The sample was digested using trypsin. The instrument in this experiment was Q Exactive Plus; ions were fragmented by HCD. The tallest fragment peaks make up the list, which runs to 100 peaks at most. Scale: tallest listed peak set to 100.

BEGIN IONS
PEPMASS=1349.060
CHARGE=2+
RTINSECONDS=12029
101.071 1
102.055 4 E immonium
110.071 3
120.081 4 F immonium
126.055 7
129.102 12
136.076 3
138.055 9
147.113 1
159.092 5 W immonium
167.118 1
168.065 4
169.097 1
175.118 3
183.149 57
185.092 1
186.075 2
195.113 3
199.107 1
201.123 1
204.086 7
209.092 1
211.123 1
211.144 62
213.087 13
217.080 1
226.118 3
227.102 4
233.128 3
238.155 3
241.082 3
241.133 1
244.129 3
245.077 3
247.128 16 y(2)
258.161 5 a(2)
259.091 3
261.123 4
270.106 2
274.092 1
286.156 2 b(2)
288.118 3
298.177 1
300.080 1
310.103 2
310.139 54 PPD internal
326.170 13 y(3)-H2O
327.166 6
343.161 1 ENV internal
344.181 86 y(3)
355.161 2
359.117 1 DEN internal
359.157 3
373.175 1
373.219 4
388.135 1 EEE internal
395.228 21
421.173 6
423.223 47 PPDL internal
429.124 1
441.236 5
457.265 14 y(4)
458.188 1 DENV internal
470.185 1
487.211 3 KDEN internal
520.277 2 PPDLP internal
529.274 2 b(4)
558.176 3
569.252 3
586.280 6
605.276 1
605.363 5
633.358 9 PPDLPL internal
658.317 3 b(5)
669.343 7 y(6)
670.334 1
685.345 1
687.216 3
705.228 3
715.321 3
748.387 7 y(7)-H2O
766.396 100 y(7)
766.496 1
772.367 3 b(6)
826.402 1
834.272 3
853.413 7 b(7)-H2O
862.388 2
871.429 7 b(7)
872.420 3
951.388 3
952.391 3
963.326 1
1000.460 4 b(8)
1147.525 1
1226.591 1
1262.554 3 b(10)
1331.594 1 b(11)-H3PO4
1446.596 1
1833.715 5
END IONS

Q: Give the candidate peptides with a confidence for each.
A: WVKDENVEFDS(ph)DEEEPPDLPLD (prob. 99%)

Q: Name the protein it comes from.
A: Sodium channel modifier 1 (SCNM1, Q9BWG6), residues 209 to 230.